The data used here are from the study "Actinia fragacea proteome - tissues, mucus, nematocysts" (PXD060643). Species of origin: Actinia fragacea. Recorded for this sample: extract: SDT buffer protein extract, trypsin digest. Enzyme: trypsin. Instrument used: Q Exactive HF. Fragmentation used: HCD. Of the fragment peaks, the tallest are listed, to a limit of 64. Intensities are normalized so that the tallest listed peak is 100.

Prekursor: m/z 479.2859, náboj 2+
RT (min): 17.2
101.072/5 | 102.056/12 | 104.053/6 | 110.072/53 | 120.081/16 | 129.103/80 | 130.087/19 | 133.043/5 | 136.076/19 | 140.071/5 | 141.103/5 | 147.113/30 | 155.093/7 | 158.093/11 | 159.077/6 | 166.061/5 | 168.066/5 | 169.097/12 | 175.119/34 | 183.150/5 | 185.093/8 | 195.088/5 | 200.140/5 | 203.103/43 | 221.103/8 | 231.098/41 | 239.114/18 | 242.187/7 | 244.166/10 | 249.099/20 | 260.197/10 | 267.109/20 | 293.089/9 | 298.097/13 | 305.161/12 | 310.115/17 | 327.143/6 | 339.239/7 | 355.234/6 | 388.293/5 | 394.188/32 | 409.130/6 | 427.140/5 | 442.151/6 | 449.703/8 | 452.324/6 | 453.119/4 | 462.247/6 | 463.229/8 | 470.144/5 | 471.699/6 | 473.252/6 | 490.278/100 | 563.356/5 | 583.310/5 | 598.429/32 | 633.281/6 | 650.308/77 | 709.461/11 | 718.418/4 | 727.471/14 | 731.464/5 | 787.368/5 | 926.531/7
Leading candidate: TEEPLKLK
Confidence in the match: near certain, 99%
Other contenders: none in contention
Elemental formula: C43H76N10O14; Precursor error: +3.1 ppm; Matched intensity: 33%; Order taken from the database: T1-E2, P4-L5
Peak identities: {"102.056": "E immonium", "129.103": "y1-H2O", "130.087": "y1-NH3", "147.113": "y1", "203.103": "a2", "231.098": "b2", "242.187": "y2-H2O", "260.197": "y2", "339.239": "PLK internal", "355.234": "y6-H2O^2", "388.293": "y3", "452.324": "PLKL internal", "598.429": "y5", "709.461": "y6-H2O", "727.471": "y6"}